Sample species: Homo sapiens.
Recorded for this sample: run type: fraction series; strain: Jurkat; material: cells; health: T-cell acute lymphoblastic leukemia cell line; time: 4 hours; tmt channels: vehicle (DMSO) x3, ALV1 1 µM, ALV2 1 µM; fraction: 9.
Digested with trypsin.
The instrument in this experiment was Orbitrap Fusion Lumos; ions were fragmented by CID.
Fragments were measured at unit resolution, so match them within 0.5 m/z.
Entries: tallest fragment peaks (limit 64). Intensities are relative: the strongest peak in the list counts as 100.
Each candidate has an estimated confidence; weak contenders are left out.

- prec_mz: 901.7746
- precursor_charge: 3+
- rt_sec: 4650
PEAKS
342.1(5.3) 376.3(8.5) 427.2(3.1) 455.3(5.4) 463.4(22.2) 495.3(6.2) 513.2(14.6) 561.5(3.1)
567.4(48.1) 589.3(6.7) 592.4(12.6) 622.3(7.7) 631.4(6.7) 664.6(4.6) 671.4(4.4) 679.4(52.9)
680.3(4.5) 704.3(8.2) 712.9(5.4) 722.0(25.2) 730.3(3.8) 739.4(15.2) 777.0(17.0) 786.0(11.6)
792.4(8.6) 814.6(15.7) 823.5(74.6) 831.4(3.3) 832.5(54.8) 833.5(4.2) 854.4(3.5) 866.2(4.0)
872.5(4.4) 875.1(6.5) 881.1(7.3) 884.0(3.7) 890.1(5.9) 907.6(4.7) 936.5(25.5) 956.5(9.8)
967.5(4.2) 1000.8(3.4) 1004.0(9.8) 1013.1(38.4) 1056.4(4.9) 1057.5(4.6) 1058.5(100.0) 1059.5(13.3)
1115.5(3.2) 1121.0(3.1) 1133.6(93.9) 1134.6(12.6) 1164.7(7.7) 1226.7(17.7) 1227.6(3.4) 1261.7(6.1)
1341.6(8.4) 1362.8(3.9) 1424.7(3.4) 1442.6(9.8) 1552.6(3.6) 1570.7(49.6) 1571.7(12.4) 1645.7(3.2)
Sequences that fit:
1. (tmt)-MEVDQPEPADTQPEDISESK(tmt) - 0.99
Modifications: a TMT 6/10/11-plex tag on the N-terminus and a TMT 6/10/11-plex tag on K20
Formula: C108[13C]8H185N25[15N]2O44S
Theoretical neutral mass: 2702.2999 Da
Matched intensity: 90%
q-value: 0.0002
Protein match: Histone acetyltransferase p300 (EP300, Q09472)
Residues: 982-1001
Protein's organism: Homo sapiens
Precursor neutral mass: 2702.302 Da
Residues the ladder does not order: M1-V3, P6-E7, P8-A9, P13-E14
Peak annotations: 376.3 (y1); 463.4 (y2); 561.5 (a3); 567.4 (y8++); 589.3 (b3); 592.4 (y3); 631.4 (y9++); 671.4 (b10++); 679.4 (y4); 680.3 (y4 isotope); 704.3 (b4); 712.9 (b11-H2O++); 722.0 (b11++); 730.3 (y11-H2O++); 739.4 (y11++); 777.0 (b12-H2O++); 786.0 (b12++); 792.4 (y5); 814.6 (y13-H2O++); 823.5 (y13++); 832.5 (b5); 833.5 (b5 isotope); 890.1 (b14-H2O++); 907.6 (y6); 936.5 (y15++); 956.5 (b15++); 1000.8 (y16++); 1004.0 (b16-H2O++); 1013.1 (b16++); 1058.5 (b7); 1059.5 (b7 isotope); 1121.0 (b18++); 1133.6 (y8); 1134.6 (y8 isotope); 1164.7 (b19++); 1226.7 (b9); 1227.6 (b9 isotope); 1261.7 (y9); 1341.6 (b10); 1362.8 (y10); 1424.7 (b11-H2O); 1442.6 (b11); 1570.7 (b12); 1571.7 (b12 isotope); 1645.7 (y13)